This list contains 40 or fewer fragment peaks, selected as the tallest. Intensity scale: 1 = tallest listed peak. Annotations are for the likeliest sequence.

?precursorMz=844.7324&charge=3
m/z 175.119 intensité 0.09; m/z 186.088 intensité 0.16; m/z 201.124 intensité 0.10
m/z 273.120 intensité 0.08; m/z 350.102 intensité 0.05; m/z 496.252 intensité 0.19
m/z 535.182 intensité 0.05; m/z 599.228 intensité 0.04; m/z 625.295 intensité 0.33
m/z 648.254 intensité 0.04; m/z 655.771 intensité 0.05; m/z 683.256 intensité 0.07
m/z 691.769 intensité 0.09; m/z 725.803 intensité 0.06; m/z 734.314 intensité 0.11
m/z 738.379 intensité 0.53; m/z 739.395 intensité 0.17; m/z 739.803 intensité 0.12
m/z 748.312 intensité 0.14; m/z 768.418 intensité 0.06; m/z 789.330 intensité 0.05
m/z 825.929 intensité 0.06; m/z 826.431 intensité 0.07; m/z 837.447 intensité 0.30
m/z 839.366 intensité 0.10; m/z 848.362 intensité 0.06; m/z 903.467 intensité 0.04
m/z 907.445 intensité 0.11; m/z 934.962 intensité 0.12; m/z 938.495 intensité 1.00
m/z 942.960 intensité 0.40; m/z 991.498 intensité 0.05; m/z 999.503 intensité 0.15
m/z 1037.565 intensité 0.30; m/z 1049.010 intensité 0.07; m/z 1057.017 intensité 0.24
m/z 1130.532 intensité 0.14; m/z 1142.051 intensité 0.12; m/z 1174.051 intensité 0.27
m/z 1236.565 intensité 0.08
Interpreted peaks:
y1 +R	175.119
y4 +SAY	496.252
y5 +E	625.295
y6 +I	738.379
y7 +V	837.447
y8 +T	938.495
y9 +V	1037.565
y13^2	768.418
y14^2 +D	825.929
y15^2 +M[Dioxidation]	907.445
y16^2 +A	942.960
y17^2 +I	999.503
y18^2 +D	1057.017
y19^2 +M[Oxidation]	1130.532
y20^2 +S	1174.051
b2 +AN	186.088
b3 +S	273.120
b5 +M[Oxidation]D	535.182
b12^2	691.769
b13^2 +L	748.312
y20-64^2	1142.051
b12-17^2	683.256
b13-17^2	739.803
b14-17^2	789.330
b15-18^2	839.366
int VT	201.124
int SM[Oxidation]D	350.102
y14^2 isotope	826.431
Sequence: ANSM[Oxidation]DIAM[Dioxidation]DRDNLVTVIESAYR
Reliability: probable
Modified residues: oxidation on M4 and dioxidation on M8
Elemental formula: C103H170N30O40S2
Matched intensity: 86%
Backbone bonds with an ion: 16 of 21
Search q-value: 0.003
Neutral mass: 2531.175 Da
Residues the ladder does not order: A1-N2, R10-N12, S19-Y21

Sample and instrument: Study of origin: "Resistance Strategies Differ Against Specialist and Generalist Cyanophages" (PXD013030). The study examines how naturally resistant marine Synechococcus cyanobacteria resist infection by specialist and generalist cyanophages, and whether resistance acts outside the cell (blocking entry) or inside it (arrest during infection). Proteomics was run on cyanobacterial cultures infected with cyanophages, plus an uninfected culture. Experimental condition: organism: Synechococcus; treatment: cyanophage infection. The proteins underwent trypsin digestion. Note that the data were acquired on Q Exactive with HCD fragmentation.